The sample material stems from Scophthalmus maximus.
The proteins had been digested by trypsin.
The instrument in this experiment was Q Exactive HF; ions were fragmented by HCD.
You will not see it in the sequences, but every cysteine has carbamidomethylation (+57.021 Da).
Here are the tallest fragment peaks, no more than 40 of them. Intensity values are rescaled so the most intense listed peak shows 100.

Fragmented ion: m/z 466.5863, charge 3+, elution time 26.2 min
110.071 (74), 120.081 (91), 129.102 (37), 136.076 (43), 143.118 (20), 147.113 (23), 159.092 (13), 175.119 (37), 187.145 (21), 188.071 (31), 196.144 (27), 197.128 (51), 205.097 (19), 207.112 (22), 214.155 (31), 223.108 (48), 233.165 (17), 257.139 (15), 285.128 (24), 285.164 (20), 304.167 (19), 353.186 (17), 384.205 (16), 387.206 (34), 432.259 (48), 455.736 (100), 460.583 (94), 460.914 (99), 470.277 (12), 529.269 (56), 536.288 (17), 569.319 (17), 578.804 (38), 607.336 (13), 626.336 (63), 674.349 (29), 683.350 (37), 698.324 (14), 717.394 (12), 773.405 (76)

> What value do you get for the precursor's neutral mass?
1396.737 Da, i.e. (m/z − 1.00728) × 3.

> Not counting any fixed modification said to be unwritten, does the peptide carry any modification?
The answer is no.

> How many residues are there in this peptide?
12 residues.

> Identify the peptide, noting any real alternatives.
QIVFHFGHGSLR
Confidence: 0.99

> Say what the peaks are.
455.736 = y8(2+), 460.914 = p-NH3(3+), 460.583 = p-H2O(3+), 120.081 = immonium F, 773.405 = y7, 110.071 = immonium H, 626.336 = y6, 529.269 = y9(2+), 432.259 = y4, 578.804 = y10(2+), 175.119 = y1, 387.206 = y7(2+), 214.155 = a2, 285.164 = y5(2+), 304.167 = b5-H2O(2+), 205.097 = internal FG, 353.186 = y9(3+), 569.319 = y5, 384.205 = internal VFH, 607.336 = b5-H2O, 470.277 = b4-H2O